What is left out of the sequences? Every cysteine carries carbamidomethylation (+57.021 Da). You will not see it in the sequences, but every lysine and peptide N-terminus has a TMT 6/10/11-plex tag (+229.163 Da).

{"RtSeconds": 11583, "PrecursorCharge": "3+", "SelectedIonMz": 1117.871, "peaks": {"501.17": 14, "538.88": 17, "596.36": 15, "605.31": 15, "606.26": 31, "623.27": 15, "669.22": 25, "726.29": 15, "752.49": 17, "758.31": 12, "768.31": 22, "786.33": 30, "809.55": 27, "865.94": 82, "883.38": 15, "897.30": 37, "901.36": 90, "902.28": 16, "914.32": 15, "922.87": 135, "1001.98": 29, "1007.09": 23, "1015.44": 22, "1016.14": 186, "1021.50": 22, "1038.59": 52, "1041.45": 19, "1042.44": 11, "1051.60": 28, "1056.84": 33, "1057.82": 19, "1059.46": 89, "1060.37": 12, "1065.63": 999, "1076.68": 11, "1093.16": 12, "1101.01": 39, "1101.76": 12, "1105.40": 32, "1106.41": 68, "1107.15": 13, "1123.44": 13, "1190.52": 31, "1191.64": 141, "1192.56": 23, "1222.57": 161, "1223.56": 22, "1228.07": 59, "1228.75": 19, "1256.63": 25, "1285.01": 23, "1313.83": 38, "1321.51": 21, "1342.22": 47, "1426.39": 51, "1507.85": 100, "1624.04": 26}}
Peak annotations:
501.17	y4
606.26	b3
669.22	y6
726.29	y7
809.55	b10++
865.94	b11++
897.30	y10
922.87	b12++
1007.09	b13-H2O++
1016.14	b13++
1059.46	b5-NH3
1060.37	b5-NH3 iso1
1065.63	b14++
1105.40	y12-H2O
1106.41	y12-NH3
1123.44	y12
1191.64	b6
1192.56	b6 iso1
1222.57	y13
1223.56	y13 iso1
1228.07	b17++
1256.63	b18++
1285.01	b19++
1313.83	b20++
1321.51	y14
1342.22	b21++
1426.39	b23++
1507.85	b24++
Matches:
1. TCDIKDPSQNINWVVPEGGGGPAYN[Deamidated]GM[Oxidation] (0.95)
Monoisotopic mass: 3350.5953 Da
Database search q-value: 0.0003
Protein match: Electron transfer flavoprotein-ubiquinone oxidoreductase, mitochondrial (Etfdh, Q6UPE1)
Location: 590-616
Species: Rattus norvegicus
Residues whose order the peaks leave open: T1-D3, I4-D6, P7-N10, P16-E17, P22-A23, N25-M27

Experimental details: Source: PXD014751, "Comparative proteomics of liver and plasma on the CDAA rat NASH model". Source species: Rattus norvegicus. Conditions of this sample: strain: Han Wistar (RjHan:WI); time: 12 weeks on diet; diet: CDAA and CSAA animals mixed in one TMT plex. The protease used was trypsin. Note that the data were acquired on Orbitrap Fusion Lumos with CID fragmentation. Expect fragment mass errors of up to 0.5 m/z.